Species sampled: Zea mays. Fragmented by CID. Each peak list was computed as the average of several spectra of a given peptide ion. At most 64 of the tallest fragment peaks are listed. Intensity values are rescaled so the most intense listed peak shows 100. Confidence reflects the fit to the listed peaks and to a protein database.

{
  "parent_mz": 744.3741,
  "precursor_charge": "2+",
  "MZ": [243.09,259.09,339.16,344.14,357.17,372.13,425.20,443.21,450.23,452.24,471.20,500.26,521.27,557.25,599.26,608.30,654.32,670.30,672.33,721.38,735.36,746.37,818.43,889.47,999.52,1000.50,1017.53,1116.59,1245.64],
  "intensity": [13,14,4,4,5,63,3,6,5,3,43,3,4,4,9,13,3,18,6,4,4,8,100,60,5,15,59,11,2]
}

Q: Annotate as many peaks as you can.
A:
y4: 450.23
y5: 521.27
y6: 608.30
y7: 721.38
y8: 818.43
y9: 889.47
y10: 1017.53
y11: 1116.59
b2: 243.09
b3: 372.13
b4: 471.20
b5: 599.26
b6: 670.30
y10-H2O: 999.52
y10-NH3: 1000.50
y10-H2O²⁺: 500.26
a3: 344.14
a4: 443.21
precursor-H2O²⁺: 735.36
EE internal: 259.09
EVQ-H2O internal: 339.16
EVQ internal: 357.17

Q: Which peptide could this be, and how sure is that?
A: [Acetyl]-AEEVQAPLSATMAK
ID confidence: 99%